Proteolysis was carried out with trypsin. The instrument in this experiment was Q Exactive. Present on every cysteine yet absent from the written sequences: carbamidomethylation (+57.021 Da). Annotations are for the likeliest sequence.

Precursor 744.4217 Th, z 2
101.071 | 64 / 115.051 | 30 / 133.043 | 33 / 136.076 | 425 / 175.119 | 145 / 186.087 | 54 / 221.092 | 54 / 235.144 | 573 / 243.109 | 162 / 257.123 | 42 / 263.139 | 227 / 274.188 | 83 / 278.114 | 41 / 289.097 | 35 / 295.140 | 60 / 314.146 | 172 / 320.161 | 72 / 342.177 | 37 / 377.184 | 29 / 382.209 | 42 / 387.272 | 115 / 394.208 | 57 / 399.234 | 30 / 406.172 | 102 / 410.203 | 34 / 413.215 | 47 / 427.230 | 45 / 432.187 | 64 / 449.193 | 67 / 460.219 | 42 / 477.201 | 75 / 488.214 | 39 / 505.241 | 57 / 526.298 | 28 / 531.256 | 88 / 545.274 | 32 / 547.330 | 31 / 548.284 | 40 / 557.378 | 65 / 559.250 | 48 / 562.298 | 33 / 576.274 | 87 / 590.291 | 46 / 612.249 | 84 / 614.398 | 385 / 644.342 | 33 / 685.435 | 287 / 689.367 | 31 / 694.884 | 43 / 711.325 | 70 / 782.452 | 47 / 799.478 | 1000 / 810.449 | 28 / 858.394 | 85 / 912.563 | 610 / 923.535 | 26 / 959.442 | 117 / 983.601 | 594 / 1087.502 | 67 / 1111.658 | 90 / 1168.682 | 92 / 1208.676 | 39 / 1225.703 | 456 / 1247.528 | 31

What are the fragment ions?
175.12 (y1) | 274.19 (y2) | 387.27 (y3) | 557.38 (y5) | 614.40 (y6) | 685.44 (y7) | 799.48 (y8) | 912.56 (y9) | 983.60 (y10) | 1111.66 (y11) | 1168.68 (y12) | 1225.70 (y13) | 694.88 (y14^2) | 263.14 (b2) | 320.16 (b3) | 377.18 (b4) | 505.24 (b5) | 576.27 (b6) | 689.37 (b7) | 782.45 (y8-NH3) | 1208.68 (y13-NH3) | 488.21 (b5-NH3) | 559.25 (b6-NH3) | 235.14 (a2) | 548.28 (a6) | 115.05 (GG internal) | 186.09 (GQ internal) | 221.09 (YG internal) | 243.11 (GGQ internal) | 257.12 (GQA internal) | 278.11 (YGG internal) | 314.15 (GGQA internal) | 406.17 (YGGQ internal) | 427.23 (QAIN internal) | 101.07 (imm(Q)) | 136.08 (imm(Y))

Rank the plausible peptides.
VYGGQAINAGGIIVR, 99%

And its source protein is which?
Large ribosomal subunit protein bL27 (rpmA, Q2SZG1, Burkholderia thailandensis), residues 25 to 39.

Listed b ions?
b2, b3, b4, b5, b6 and b7.